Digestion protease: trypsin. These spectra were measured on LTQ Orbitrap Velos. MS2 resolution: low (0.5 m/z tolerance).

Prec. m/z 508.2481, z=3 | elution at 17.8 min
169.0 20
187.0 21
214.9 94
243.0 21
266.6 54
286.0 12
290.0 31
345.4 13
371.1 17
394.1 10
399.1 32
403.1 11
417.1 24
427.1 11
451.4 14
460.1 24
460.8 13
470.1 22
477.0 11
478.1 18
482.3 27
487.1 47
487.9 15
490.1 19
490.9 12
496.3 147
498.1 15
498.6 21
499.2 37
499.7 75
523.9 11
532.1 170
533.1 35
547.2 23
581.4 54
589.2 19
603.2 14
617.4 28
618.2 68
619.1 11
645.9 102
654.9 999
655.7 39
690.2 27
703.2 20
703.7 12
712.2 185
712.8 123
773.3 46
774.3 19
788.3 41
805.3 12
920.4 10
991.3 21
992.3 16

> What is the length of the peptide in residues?
Residue count: 13.

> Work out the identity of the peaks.
690.2: y(6) | 243.0: b(2) | 788.3: y(7)-NH3 | 214.9: a(2) | 496.3: b(9)++ or y(8)++ | 532.1: y(4) or b(5)

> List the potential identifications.
- NKSDSWDSAQRTK (confidence 0.95)

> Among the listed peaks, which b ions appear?
b2.

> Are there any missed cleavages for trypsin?
Missed cleavage count: 2; located after K2 and R11.